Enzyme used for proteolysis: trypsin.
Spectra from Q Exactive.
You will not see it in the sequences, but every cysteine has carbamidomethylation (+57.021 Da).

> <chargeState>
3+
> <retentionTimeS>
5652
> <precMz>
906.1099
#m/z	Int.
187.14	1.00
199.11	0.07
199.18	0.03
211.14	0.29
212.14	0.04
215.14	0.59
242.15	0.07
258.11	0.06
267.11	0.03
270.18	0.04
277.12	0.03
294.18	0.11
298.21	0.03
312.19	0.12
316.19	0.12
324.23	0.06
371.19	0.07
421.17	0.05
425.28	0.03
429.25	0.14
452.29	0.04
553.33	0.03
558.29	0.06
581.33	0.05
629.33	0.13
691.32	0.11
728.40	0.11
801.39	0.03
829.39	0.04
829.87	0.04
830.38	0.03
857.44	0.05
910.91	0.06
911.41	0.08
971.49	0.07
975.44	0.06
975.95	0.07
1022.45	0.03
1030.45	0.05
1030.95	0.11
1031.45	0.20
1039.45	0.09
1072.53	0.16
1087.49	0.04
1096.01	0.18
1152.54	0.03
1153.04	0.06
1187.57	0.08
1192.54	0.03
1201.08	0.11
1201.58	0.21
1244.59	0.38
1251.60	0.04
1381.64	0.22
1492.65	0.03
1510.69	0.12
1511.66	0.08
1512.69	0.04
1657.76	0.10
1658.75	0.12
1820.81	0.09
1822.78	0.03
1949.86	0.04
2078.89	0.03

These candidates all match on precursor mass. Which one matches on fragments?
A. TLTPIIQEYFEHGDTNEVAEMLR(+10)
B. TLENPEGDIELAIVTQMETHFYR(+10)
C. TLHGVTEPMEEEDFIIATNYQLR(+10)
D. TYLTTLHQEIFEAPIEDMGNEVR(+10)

A

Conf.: firm, 99%
Fragment matches: a2 = 187.14 | b2 = 215.14 | y11 = 1244.59 | int. PI = 211.14 | y12 = 1381.64 | y20(2+) isotope = 1201.58 | y17-NH3(2+) isotope = 1031.45 | y18(2+) = 1096.01 | y9 = 1072.53 | y3 = 429.25 | y5 = 629.33 | int. LTP = 312.19 | y13 = 1510.69 | b3 = 316.19 | int. LTP-H2O = 294.18 | y17-NH3(2+) = 1030.95 | y20(2+) = 1201.08 | y12(2+) = 691.32 | y6 = 728.40 | y14 = 1657.76 | y17(2+) = 1039.45 | y15 = 1820.81 | y15(2+) isotope = 911.41 | y10 = 1187.57 | int. IQ = 242.15 | int. TP = 199.11 | y8 = 971.49 | int. IQE = 371.19 | int. QE = 258.11 | y4 = 558.29 | y15(2+) = 910.91 | y19(2+) isotope = 1153.04 | int. PII = 324.23 | y16(2+) = 975.44 | y17-H2O(2+) = 1030.45 | int. PIIQE = 581.33 | int. QEY = 421.17 | y7 = 857.44 | y16 = 1949.86 | y14(2+) = 829.39 | y21(2+) = 1251.60 | y18-NH3(2+) = 1087.49 | int. PIIQ = 452.29 | y2 = 298.21 | y19(2+) = 1152.54 | y20-NH3(2+) = 1192.54 | int. LTPI = 425.28 | int. EH = 267.11 | int. FE = 277.12 | y13-H2O = 1492.65